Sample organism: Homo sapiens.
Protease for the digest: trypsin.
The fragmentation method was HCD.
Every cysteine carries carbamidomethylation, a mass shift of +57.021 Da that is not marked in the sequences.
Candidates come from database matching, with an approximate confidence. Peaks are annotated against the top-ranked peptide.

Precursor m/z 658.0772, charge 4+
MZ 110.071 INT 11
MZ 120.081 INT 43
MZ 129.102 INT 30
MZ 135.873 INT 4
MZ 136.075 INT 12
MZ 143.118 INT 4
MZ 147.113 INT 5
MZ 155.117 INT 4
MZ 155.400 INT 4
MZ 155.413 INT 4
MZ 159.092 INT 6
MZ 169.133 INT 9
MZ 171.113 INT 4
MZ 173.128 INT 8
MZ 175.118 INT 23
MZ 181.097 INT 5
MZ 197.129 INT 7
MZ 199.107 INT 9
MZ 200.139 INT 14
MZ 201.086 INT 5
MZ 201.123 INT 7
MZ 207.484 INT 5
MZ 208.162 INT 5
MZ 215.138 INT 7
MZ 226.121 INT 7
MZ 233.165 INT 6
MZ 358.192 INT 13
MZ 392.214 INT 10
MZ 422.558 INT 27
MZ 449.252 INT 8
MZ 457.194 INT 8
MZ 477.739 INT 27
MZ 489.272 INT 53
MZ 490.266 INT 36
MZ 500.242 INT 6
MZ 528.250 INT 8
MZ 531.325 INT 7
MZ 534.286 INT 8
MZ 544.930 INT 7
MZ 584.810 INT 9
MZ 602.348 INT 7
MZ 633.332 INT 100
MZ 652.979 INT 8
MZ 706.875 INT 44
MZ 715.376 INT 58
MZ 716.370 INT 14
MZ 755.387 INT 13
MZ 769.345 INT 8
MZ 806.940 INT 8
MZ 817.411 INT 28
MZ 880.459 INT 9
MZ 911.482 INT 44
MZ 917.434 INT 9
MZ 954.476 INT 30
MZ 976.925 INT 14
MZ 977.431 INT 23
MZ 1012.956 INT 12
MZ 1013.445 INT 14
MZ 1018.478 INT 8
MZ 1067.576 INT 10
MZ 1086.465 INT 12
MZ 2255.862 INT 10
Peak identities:
ion	m/z
y11^2+	633.332
y12^2+	706.875
imm F	120.081
y8	954.476
y7	817.411
y11^3+	422.558
y8^2+	477.739
y1	175.118
a2	200.139
b9-H2O	1086.465
imm Y	136.075
imm H	110.071
y9	1067.576
internal PT	199.107
y10^2+	584.810
y14^2+	806.940
y9^2+	534.286
internal SL-CO	173.128
internal PTIH	449.252
b4	528.250
internal TI	215.138
internal SL	201.123
internal TI-H2O	197.129
y4	531.325
internal PT-H2O	181.097
internal PT-CO	171.113
What it could be:
1) NLYHN(+0.98)LCTSLFPTIHGNDEVKR	about even
2) NLYHNLCTSLFPTIHGNDEVKR with an M+1 precursor	less likely
3) N(+0.98)LYHNLCTSLFPTIHGNDEVKR	less likely
Source protein: DNA replication licensing factor MCM6 (MCM6, Q14566); Position in protein: 345-366